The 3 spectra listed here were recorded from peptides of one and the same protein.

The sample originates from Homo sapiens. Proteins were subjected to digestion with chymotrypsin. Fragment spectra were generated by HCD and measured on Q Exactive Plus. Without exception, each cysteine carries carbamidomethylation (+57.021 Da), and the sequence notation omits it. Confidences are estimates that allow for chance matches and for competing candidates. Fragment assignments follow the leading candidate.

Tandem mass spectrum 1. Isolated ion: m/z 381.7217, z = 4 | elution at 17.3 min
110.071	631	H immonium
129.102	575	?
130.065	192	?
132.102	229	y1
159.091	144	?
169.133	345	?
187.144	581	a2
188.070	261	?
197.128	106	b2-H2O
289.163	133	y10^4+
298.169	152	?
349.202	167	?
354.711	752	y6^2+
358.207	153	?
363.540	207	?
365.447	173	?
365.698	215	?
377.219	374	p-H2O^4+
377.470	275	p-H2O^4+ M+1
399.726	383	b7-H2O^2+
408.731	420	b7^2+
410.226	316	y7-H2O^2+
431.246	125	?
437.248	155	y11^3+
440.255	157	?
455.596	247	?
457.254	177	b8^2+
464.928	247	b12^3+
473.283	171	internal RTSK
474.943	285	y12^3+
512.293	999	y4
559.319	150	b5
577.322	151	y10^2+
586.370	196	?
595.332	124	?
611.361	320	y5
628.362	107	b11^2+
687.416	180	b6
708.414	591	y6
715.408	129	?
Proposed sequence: TLRTSKEPVSRHL (very high, 99%)

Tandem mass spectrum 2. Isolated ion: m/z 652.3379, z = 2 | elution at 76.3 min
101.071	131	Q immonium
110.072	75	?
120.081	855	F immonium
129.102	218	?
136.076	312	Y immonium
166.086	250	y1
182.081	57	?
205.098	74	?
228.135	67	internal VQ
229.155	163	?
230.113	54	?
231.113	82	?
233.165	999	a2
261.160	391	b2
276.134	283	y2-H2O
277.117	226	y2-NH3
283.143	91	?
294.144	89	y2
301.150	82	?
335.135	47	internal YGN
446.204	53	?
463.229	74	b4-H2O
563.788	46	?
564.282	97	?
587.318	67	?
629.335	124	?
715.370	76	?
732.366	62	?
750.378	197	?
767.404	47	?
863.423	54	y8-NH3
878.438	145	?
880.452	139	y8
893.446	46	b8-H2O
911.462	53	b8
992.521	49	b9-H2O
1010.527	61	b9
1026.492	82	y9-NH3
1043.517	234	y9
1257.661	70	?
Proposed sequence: LFYGNKTSVQF (very high, 99%)

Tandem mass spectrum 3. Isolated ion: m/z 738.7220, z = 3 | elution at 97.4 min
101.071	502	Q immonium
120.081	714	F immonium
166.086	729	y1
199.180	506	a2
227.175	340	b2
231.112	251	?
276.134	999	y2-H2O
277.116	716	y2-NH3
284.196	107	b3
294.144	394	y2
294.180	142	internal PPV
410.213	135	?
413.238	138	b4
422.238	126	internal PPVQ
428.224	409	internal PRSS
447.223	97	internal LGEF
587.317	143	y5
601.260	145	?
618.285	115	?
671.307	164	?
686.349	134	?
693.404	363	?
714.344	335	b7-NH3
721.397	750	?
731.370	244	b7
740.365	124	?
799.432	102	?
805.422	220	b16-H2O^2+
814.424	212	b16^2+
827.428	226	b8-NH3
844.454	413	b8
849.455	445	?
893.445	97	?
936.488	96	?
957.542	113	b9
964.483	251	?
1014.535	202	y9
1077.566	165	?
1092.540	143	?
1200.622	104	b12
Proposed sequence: ILGEFGNLIAGDPRSSPPVQF (very high, 99%)

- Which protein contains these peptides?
  AP-2 complex subunit alpha-1 (AP2A1, O95782).

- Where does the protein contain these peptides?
  ILGEFGNLIAGDPRSSPPVQF (503-523), LFYGNKTSVQF (778-788), TLRTSKEPVSRHL (957-969).

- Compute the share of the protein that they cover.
  5% of the protein: 45 of 977 residues.